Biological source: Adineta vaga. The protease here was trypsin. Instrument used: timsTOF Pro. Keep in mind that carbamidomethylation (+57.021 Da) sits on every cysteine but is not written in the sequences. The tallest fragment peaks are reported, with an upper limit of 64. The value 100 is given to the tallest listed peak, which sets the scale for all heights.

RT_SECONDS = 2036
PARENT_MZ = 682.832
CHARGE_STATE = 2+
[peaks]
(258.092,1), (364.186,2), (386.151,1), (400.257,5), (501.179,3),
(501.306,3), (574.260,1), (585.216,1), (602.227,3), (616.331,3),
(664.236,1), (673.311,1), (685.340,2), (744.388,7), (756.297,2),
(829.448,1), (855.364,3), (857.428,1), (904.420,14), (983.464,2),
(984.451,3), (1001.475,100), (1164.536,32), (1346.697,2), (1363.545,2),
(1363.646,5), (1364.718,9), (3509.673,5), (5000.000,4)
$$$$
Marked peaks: internal-PC at 258.092; b3+ at 364.186; internal-PCQ at 386.151; y4+ at 400.257; internal-PCQD at 501.179; y5+ at 501.306; y10-NH3++ at 574.260; internal-PCQDT at 602.227; y6+ at 616.331; y7+ at 744.388; y8+ at 904.420; y9-H2O+ at 983.464; y9-NH3+ at 984.451; y9+ at 1001.475; y10+ at 1164.536
Peptide: SLYPCQDTPGVK (prob. 99%)
Chemical formula: C59H93N15O20S; Monoisotopic mass: 1363.6442 Da; Observed mass: 1363.649 Da; Stretches of unproven order: S1-L2, P9-K12